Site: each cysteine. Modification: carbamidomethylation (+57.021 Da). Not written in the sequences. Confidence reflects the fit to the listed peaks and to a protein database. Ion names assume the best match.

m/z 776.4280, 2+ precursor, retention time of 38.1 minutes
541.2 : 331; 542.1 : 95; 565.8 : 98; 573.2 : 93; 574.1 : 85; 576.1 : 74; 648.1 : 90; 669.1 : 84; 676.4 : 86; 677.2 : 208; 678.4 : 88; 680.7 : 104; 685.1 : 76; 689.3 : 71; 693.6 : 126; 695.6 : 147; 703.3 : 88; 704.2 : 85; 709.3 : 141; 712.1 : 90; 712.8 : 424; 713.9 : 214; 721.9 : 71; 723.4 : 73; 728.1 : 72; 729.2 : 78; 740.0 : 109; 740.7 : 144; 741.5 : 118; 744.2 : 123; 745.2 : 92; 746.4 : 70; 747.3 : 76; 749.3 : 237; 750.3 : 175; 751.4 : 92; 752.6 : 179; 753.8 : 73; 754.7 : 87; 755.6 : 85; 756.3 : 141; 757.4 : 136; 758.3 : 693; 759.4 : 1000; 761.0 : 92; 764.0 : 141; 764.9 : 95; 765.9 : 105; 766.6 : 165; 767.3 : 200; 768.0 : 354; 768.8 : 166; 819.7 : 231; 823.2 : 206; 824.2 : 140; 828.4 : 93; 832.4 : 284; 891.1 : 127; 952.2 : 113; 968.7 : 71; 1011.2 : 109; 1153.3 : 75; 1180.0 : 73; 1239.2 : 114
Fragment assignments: 541.2 [y5], 709.3 [y7 +PA], 823.2 [y9 +GG], 740.7 [y15(2+)], 729.2 [b7], 1011.2 [b11], 749.3 [y8-NH3], 712.1 [b7-NH3], 573.2 [a6], 767.3 [precursor-H2O(2+)], 542.1 [y5 iso1], 824.2 [y9 iso1]
Peptide matches:
- AQISSNQGGPAPALIK, probability 99%
Theoretical neutral mass: 1550.8417 Da
Mass error: -0.1 ppm
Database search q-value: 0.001

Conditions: Digested with trypsin. Frag. method: CID. Low-resolution MS/MS; allow 0.5 m/z on fragment masses.